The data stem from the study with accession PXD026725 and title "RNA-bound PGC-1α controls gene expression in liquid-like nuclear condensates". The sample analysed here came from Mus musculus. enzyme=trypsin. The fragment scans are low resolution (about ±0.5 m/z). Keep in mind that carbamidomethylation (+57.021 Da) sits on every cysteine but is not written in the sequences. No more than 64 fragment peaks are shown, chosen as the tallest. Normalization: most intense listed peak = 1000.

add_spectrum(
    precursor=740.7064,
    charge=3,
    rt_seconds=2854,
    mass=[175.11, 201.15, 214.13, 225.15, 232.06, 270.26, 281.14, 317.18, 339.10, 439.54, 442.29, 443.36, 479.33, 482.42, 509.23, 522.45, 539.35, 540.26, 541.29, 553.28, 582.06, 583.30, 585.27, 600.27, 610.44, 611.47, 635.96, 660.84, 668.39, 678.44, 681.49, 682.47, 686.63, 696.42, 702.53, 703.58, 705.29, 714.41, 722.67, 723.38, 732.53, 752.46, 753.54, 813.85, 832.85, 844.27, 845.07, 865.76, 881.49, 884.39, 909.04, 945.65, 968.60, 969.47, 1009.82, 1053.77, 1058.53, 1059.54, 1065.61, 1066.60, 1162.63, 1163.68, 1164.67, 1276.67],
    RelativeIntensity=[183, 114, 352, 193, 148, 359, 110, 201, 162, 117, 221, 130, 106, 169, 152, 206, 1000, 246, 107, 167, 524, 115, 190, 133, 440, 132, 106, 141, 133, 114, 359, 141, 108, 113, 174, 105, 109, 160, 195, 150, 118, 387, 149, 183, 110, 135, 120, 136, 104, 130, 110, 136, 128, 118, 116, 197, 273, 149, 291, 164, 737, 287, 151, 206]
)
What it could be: {"SSGLEFVSHNPPSEAAAPPVAR": 0.99}
Mods: none; Calculated mass: 2219.0971 Da; Intensity explained: 56%; Protein's organism: Mus musculus; Observed mass: 2219.097 Da
Peaks accounted for:
175.11  y1 or b2
214.13  b3-H2O
232.06  b3
270.26  y5²⁺
317.18  a4
442.29  y4
539.35  y5
540.26  y5 13C
582.06  y12²⁺
610.44  y6
611.47  y6 13C
681.49  y7
682.47  y7 13C
752.46  y8
753.54  y8 13C
881.49  y9
968.60  y10
1058.53  b10
1059.54  b10 13C
1065.61  y11
1066.60  y11 13C
1162.63  y12
1163.68  y12 13C
1276.67  y13